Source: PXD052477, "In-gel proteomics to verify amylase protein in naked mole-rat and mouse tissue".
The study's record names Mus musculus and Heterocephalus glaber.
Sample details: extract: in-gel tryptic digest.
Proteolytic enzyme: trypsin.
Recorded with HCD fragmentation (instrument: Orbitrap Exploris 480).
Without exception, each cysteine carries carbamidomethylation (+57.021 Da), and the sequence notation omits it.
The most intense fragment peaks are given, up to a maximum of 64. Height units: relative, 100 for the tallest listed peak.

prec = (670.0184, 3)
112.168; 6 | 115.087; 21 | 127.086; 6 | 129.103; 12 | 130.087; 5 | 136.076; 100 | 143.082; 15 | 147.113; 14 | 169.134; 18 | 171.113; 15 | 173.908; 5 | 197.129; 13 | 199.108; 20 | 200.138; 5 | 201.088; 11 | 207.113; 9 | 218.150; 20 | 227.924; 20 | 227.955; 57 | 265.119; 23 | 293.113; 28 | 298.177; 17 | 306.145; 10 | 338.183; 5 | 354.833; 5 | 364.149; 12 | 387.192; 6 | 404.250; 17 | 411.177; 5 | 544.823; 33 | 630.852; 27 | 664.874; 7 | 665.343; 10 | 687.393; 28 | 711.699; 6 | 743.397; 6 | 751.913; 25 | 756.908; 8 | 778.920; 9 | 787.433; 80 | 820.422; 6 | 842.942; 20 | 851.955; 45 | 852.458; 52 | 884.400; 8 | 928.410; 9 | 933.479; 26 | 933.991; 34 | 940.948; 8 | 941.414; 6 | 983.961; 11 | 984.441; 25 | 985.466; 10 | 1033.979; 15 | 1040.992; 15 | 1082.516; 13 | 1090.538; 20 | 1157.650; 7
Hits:
1) AAYEAELGDARKTLDSVAK: 99%
Chemical formula: C86H142N24O31
Monoisotopic mass: 2007.0273 Da
Mass error: +3.0 ppm
Matched intensity: 62%
Neutral mass: 2007.033 Da
Residues whose order the peaks leave open: G8-D9, A10-D15, S16-V17
What each peak is: 136.076 = imm(Y) | 787.433 = y15++ | 852.458 = y16++ isotope | 851.955 = y16++ | 544.823 = y10++ | 687.393 = y13++ | 293.113 = YE internal | 630.852 = y12++ | 933.479 = y17++ | 751.913 = y14++ | 265.119 = YE-CO internal | 115.087 = a2 | 218.150 = y2 | 842.942 = y16-H2O++ | 404.250 = y4 | 171.113 = LG internal | 143.082 = b2 | 147.113 = y1 | 364.149 = AYE internal | 129.103 = y1-H2O | 201.088 = EA internal | 306.145 = b3 | 778.920 = y15-NH3++ | 743.397 = y14-NH3++ | 130.087 = y1-NH3 | 200.138 = y2-H2O